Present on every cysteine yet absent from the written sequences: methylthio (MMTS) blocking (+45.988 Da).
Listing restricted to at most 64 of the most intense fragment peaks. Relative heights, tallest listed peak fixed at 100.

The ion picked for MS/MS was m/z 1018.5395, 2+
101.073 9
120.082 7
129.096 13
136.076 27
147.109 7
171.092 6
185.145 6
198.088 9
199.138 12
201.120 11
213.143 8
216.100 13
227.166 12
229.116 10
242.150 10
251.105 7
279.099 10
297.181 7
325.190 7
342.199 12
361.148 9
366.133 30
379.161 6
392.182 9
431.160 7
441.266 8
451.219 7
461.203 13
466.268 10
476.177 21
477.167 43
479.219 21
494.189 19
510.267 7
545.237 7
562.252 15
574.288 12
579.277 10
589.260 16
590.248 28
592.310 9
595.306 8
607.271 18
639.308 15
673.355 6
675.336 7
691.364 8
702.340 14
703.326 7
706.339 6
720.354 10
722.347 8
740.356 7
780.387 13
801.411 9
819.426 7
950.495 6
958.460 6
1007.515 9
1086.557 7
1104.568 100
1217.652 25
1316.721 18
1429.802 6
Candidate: QSYDLIVLPGGLGGAETFAK
Match confidence: high, 99%
Also possible: n/a
Modified residues: none | Monoisotopic mass: 2035.0626 Da | Share of listed intensity explained: 62% | Measured neutral mass: 2035.064 Da
Explained peaks: immonium F (120.082), immonium Y (136.076), b2-H2O (198.088), b2 (216.100), int(DL) (229.116), int(SY) (251.105), int(YD) (279.099), int(LPGG) (325.190), b3-H2O (361.148), int(SYD) (366.133), b3 (379.161), int(YDL) (392.182), y4 (466.268), b4-H2O (476.177), b4 (494.189), a5 (579.277), b5-H2O (589.260), b5-NH3 (590.248), y5 (595.306), b5 (607.271), b6-H2O (702.340), b6-NH3 (703.326), y7-NH3 (706.339), b6 (720.354), y8 (780.387), b7-H2O (801.411), b7 (819.426), y10 (950.495), y11 (1007.515), y12-H2O (1086.557), y12 (1104.568), y13 (1217.652), y14 (1316.721), y15 (1429.802)

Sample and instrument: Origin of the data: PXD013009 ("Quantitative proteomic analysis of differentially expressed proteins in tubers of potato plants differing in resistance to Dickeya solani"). Sample source (organism): Solanum tuberosum. The study compares tuber proteomes of potato cultivars and diploid Solanum hybrid clones that are highly resistant or susceptible to the soft-rot bacterium Dickeya solani. Tubers were wounded and inoculated with bacteria, mock-inoculated with water, or left intact, and sampled 8 hours later for label-free proteomics. Experimental condition: material: tuber tissue. Cleavage enzyme: trypsin. Instrument of acquisition: Q Exactive.